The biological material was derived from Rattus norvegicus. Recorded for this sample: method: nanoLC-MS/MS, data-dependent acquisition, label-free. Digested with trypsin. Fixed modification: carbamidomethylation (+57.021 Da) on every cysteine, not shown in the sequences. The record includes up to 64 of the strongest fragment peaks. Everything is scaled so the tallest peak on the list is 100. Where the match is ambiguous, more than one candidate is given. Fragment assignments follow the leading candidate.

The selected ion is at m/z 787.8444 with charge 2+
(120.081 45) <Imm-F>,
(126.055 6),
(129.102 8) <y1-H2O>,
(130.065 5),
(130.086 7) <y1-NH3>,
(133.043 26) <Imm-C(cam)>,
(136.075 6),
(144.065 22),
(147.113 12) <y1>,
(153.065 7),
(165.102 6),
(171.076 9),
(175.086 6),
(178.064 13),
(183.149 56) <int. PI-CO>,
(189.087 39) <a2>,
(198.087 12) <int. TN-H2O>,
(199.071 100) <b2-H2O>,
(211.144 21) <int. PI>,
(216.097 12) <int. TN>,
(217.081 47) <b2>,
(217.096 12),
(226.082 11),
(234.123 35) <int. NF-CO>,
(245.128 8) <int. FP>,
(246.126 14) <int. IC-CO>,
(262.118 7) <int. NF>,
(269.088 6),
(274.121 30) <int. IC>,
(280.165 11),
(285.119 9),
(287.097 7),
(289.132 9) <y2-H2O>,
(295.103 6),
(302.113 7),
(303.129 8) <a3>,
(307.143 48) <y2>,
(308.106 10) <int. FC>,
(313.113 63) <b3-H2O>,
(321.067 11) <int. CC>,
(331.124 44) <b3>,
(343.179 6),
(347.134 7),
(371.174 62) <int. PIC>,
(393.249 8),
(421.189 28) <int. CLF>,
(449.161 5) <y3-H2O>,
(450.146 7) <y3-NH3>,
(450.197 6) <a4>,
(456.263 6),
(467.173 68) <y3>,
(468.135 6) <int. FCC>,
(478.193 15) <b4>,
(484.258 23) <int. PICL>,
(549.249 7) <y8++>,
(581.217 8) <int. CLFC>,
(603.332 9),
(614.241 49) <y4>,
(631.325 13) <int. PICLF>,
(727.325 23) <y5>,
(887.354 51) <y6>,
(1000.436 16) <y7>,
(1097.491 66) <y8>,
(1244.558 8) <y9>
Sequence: DTNFPICLFCCK
Posterior probability: 99%
Alternative assignments: none
Mods: only the fixed ones
Explained intensity: 86%
Bond coverage: 10 of 11
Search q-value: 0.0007
Order not shown by the fragments: D1-T2